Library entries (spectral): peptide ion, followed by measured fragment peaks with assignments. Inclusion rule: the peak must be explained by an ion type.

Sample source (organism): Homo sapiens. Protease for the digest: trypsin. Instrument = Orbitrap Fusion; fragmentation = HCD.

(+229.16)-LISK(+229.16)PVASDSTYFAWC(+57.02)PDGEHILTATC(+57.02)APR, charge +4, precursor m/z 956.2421
```
#1 120.080 44 "immonium F"
#2 133.043 23 "immonium C(cam)"
#3 136.075 41 "immonium Y"
#4 159.091 90 "immonium W"
#5 175.119 8 "y1"
#6 213.087 7 "int(PD)"
#7 223.155 17 "int(HI-CO)"
#8 230.170 34 "tag ion"
#9 251.150 10 "int(HI)"
#10 255.145 17 "y2-NH3"
#11 258.124 6 "int(AW)"
#12 270.109 8 "int(PDG)"
#13 272.171 12 "y2"
#14 315.259 8 "a1"
#15 324.129 17 "int(GEH)"
#16 343.254 18 "b1"
#17 373.116 7 "int(C(+57.02)PD)"
#18 399.150 12 "int(PDGE)"
#19 450.817 24 "b4²⁺"
#20 456.337 12 "b2"
#21 536.209 15 "int(PDGEH)"
#22 548.878 20 "b6²⁺"
#23 570.298 6 "y10²⁺"
#24 584.395 17 "b7²⁺"
#25 604.286 12 "y5"
#26 627.912 7 "b8²⁺"
#27 649.293 8 "int(PDGEHI)"
#28 675.323 22 "y6"
#29 685.426 52 "b9²⁺"
#30 719.938 8 "b10-H2O²⁺"
#31 728.941 22 "b10²⁺"
#32 769.375 14 "y14²⁺"
#33 770.465 33 "b11-H2O²⁺"
#34 776.371 49 "y7"
#35 779.466 73 "b11²⁺"
#36 851.990 22 "b12-H2O²⁺"
#37 860.998 75 "b12²⁺"
#38 889.455 100 "y8"
#39 900.631 13 "b4"
#40 934.534 57 "b13²⁺"
#41 970.049 68 "b14²⁺"
#42 1002.538 50 "y9"
#43 1063.092 6 "b15²⁺"
#44 1139.595 27 "y10"
#45 1143.107 7 "b16²⁺"
#46 1325.662 27 "y12"
#47 1440.688 9 "y13"
#48 1537.740 56 "y14"
#49 1697.775 14 "y15"
```
P(correct): 0.99

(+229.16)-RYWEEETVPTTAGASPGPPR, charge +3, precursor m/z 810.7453
```
#1 155.081 5 "int(PG)"
#2 171.112 17 "int(PT-CO)"
#3 181.096 10 "int(PT-H2O)"
#4 185.092 4 "int(SP)"
#5 199.106 9 "int(PT)"
#6 230.169 4 "tag ion"
#7 255.145 3 "y2-NH3"
#8 282.144 13 "int(PTT-H2O)"
#9 300.154 3 "int(PTT)"
#10 352.197 15 "y3-NH3"
#11 369.224 6 "y3"
#12 386.271 5 "b1"
#13 409.219 3 "y4-NH3"
#14 426.247 4 "y4"
#15 432.730 10 "b4²⁺"
#16 497.251 19 "b5²⁺"
#17 523.296 26 "y5"
#18 532.305 3 "b2-NH3"
#19 561.772 45 "b6²⁺"
#20 603.291 33 "b7-H2O²⁺"
#21 610.328 13 "y6"
#22 612.296 52 "b7²⁺"
#23 652.825 5 "b8-H2O²⁺"
#24 661.829 12 "b8²⁺"
#25 681.367 8 "y7"
#26 718.383 4 "b3-NH3"
#27 738.387 37 "y8"
#28 847.421 7 "b4-NH3"
#29 864.457 6 "b4"
#30 910.471 33 "y10"
#31 976.477 6 "b5-NH3"
#32 993.501 9 "b5"
#33 1011.519 29 "y11"
#34 1090.554 7 "y12-H2O"
#35 1094.543 5 "a6"
#36 1105.520 5 "b6-NH3"
#37 1108.570 100 "y12"
#38 1122.537 16 "b6"
#39 1195.590 19 "a7"
#40 1205.579 14 "b7-H2O"
#41 1223.584 25 "b7"
#42 1294.657 37 "a8"
#43 1322.653 12 "b8"
```
P(correct): 0.99